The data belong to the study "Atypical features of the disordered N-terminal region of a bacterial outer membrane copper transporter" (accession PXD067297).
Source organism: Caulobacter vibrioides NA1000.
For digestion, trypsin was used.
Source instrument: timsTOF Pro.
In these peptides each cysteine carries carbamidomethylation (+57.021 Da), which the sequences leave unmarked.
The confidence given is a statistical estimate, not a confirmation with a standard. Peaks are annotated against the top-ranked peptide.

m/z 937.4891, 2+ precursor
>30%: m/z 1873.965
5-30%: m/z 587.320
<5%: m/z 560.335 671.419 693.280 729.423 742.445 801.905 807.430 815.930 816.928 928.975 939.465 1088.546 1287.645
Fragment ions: 587.320 is b5+, 729.423 is y7+, 815.930 is y15++, 928.975 is precursor-NH3++, 1287.645 is y12+, 1873.965 is precursor+
Best candidate: KDPFVSLDQDGVGDLIR (0.60)